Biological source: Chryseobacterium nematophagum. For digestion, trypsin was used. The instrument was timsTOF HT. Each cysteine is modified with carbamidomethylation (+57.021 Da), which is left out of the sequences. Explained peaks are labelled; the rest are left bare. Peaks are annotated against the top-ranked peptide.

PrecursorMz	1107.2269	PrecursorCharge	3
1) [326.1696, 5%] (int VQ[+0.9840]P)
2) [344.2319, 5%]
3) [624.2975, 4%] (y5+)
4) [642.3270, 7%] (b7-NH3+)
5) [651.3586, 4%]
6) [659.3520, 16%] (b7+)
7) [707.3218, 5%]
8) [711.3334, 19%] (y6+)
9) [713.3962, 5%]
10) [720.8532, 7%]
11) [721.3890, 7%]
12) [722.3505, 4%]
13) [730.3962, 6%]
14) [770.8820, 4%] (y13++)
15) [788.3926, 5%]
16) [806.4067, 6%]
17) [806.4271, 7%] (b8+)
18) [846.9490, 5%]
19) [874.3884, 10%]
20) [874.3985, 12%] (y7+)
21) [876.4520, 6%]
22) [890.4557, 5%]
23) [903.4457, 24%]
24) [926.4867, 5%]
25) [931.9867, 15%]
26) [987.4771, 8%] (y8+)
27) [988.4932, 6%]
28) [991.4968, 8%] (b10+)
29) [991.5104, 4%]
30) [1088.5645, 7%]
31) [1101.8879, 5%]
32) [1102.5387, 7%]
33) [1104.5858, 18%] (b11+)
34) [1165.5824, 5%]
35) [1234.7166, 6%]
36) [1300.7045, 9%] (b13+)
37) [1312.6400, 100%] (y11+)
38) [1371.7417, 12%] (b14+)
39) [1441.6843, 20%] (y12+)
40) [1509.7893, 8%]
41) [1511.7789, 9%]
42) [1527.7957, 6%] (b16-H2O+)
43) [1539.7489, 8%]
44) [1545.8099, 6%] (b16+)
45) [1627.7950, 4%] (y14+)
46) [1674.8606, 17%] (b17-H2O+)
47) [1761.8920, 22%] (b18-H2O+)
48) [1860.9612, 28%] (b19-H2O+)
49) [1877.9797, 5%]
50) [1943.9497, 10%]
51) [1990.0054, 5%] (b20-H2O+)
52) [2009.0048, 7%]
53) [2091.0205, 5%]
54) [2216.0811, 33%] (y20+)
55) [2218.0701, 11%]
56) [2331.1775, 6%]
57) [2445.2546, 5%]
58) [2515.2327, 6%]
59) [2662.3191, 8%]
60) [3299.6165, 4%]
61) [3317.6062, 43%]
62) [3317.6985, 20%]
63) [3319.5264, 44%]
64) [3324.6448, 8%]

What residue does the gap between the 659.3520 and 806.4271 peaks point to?
Gap 147.0751: phenylalanine (F), residue mass 147.0684.

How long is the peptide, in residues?
Its length is 31 residues.

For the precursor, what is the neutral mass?
Applying (m/z − 1.00728) × 3 yields 3318.659 Da.

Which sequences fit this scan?
IGFNAGVFANIPVASSFSVQ[+0.9840]PEVLYSQYGEK
Est. probability: 99%
Other candidates: none close

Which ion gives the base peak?
The ion y11+ gives the peak at m/z 1312.6400; it corresponds to the last 11 residues (PEVLYSQYGEK), charge 1+.